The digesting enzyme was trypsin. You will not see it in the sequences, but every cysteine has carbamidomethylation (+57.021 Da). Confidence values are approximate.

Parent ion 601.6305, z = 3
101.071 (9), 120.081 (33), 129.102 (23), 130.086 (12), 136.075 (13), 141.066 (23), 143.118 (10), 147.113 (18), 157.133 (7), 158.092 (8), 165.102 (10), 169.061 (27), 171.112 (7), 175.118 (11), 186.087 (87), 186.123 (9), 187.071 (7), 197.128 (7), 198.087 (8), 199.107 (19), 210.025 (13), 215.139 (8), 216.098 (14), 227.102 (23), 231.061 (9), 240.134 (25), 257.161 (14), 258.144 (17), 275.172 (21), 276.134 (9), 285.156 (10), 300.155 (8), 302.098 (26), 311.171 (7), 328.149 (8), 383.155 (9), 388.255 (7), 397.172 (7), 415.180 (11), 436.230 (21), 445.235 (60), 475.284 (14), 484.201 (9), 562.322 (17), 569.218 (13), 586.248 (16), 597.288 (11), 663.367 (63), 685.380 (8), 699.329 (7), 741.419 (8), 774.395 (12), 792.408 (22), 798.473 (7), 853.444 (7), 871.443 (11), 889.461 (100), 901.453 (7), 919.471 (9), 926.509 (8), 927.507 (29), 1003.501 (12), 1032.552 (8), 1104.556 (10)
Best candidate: ANVDDALTNPETSSIQK 99%
PTMs: none
Mass error: +0.2 ppm
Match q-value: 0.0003
Neutral mass: 1801.870 Da
Residues the ladder does not order: A1-N2, D4-A6
Ion assignments:
Q immonium	101.071
y1-H2O+	129.102
y1-NH3+	130.086
y1+	147.113
a2+	158.092
b2-NH3+	169.061
b2+	186.087
int DA	187.071
int LT-H2O	197.128
int TN-H2O	198.087
int PE-CO	199.107
int LT	215.139
int TN	216.098
int PE	227.102
int DD	231.061
a3+	257.161
y2-NH3+	258.144
y2+	275.172
b3+	285.156
int DAL	300.155
int DDA	302.098
int PET	328.149
b4-NH3+	383.155
y3+	388.255
int DDAL	415.180
y8-H2O++	436.230
y8++	445.235
y4+	475.284
y5+	562.322
b6-NH3+	569.218
b6+	586.248
y6+	663.367
b7+	699.329
y7-H2O+	774.395
y7+	792.408
y8-H2O+	871.443
y8+	889.461
y9+	1003.501
y10+	1104.556